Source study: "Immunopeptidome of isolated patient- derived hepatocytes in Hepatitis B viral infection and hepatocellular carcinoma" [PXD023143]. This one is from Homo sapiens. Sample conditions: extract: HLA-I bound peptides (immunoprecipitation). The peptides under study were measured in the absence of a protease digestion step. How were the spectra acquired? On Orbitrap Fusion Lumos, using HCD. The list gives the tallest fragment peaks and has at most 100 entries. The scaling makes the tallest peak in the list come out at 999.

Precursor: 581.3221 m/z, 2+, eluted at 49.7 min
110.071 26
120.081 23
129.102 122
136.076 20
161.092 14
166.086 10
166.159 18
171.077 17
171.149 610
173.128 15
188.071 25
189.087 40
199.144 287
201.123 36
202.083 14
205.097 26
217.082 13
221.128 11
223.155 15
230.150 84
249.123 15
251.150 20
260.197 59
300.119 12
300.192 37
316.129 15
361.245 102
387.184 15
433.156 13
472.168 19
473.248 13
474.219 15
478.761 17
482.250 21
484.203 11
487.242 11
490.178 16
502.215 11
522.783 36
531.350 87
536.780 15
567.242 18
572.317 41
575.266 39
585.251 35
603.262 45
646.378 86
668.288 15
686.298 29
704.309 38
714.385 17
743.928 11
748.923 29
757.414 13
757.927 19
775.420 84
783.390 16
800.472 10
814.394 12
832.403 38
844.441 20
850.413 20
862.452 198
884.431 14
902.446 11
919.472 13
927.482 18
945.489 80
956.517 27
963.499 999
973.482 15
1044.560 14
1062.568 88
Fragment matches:
* 260.197 = y2
* 361.245 = y3
* 531.350 = y5
* 646.378 = y6
* 775.420 = y7
* 862.452 = y8
* 963.499 = y9
* 482.250 = y9^2
* 1062.568 = y10
* 199.144 = b2
* 300.192 = b3
* 902.446 = b9
* 757.414 = y7-H2O
* 844.441 = y8-H2O
* 945.489 = y9-H2O
* 473.248 = y9-H2O^2
* 1044.560 = y10-H2O
* 522.783 = y10-H2O^2
* 783.390 = b8-H2O
* 884.431 = b9-H2O
* 171.149 = a2
* 572.317 = prec-H2O^2
* 161.092 = int. TS-CO
* 171.077 = int. TS-H2O
* 173.128 = int. VT-CO
* 189.087 = int. TS
* 201.123 = int. VT
* 217.082 = int. SE
* 230.150 = int. TK
* 433.156 = int. TSED
Proposed peptide: VVTSEDGITKI
Assignment confidence: 0.99
Modified residues: none
Formula: C50H88N12O19
Calculated mass: 1160.6289 Da
Precursor error: +0.7 ppm
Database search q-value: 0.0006
Observed mass: 1160.630 Da
Residues the ladder does not order: G7-I8, K10-I11